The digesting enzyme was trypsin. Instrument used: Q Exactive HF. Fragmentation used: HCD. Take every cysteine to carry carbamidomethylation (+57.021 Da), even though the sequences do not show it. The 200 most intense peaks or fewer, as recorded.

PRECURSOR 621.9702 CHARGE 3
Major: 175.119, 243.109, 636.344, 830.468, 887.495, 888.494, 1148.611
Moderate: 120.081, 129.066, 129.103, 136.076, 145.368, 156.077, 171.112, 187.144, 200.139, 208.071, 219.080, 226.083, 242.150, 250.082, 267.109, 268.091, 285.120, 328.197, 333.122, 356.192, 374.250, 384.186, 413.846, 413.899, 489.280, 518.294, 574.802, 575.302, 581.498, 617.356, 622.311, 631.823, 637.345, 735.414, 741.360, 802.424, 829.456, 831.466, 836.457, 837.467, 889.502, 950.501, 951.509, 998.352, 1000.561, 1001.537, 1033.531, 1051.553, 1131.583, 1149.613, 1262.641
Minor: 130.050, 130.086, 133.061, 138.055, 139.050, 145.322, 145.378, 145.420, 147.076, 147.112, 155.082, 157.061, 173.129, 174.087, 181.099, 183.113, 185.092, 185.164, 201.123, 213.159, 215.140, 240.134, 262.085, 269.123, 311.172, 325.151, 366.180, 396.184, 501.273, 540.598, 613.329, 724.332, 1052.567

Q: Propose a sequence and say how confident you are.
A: [+42.0106]-NQVAM[+15.9949]NPTNTVFDAKR
Conf.: 0.85

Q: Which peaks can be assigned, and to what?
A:
120.081,immonium F
129.066,a1
157.061,b1
175.119,y1
267.109,b2-H2O
268.091,b2-NH3
285.120,b2
333.122,AM[+15.9949]N internal
356.192,a3
366.180,b3-H2O
374.250,y3
384.186,b3
489.280,y4
574.802,y10 2+
575.302,y10 2+ M+1
631.823,y11 2+
636.344,y5
637.345,y5 M+1
735.414,y6
836.457,y7
837.467,y7 M+1
950.501,y8
951.509,y8 M+1
1033.531,y9-H2O
1051.553,y9
1131.583,y10-NH3
1148.611,y10
1149.613,y10 M+1
1262.641,y11

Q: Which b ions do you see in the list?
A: b1, b2 and b3.

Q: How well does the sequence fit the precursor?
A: Error -3.1 ppm vs. calculated m/z 621.9721.